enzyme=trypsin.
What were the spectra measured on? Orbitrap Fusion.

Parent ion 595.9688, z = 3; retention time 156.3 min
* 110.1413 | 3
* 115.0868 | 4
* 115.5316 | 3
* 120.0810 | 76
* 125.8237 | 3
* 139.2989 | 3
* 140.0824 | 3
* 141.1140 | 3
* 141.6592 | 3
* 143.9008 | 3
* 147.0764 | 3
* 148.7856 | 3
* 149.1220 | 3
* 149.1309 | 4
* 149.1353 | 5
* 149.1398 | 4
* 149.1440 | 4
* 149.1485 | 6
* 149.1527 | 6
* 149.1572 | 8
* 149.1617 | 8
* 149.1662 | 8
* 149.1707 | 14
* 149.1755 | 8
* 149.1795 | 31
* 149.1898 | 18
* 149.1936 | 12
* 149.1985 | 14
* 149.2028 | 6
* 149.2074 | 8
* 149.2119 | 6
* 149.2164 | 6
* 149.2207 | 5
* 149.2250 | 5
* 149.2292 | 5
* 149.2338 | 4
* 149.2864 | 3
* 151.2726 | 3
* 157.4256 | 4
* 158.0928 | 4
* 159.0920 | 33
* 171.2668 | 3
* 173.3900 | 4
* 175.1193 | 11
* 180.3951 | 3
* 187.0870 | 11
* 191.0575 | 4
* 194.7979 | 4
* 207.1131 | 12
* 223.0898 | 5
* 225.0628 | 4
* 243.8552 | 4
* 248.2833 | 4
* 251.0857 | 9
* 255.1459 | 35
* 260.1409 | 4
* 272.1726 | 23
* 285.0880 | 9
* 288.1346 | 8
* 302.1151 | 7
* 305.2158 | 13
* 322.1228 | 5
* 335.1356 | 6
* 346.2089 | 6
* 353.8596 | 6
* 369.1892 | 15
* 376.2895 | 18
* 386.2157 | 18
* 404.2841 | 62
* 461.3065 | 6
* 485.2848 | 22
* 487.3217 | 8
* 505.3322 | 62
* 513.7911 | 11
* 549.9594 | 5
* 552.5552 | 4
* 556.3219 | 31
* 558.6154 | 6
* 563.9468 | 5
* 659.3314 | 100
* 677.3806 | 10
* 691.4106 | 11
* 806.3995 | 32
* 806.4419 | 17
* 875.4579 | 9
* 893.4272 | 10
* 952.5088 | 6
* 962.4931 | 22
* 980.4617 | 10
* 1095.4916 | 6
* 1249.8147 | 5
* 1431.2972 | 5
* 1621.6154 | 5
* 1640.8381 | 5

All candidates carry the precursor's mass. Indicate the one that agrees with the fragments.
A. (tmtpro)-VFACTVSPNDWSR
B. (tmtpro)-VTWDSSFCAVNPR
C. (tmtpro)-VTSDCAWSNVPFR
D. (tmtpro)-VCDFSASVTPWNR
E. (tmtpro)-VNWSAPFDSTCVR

Candidate B: (tmtpro)-VTWDSSFCAVNPR. Count the b and y ions that match: 2 for A, 14 for B, 3 for C, 2 for D and 2 for E.

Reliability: 0.99
Identified fragments: 175.1193 y1; 272.1726 y2; 386.2157 y3; 485.2848 y4; 556.3219 y5; 659.3314 y6; 806.3995 y7; 893.4272 y8; 980.4617 y9; 1095.4916 y10; 404.2841 b1; 505.3322 b2; 691.4106 b3; 806.4419 b4; 158.0928 y1-NH3; 255.1459 y2-NH3; 369.1892 y3-NH3; 487.3217 b2-H2O; 875.4579 b5-H2O; 962.4931 b6-H2O; 376.2895 a1; 223.0898 FC-CO internal; 251.0857 FC internal; 260.1409 TW-CO internal; 288.1346 TW internal; 302.1151 WD internal; 322.1228 FCA internal; 120.0810 imm F; 159.0920 imm W; 305.2158 whole tag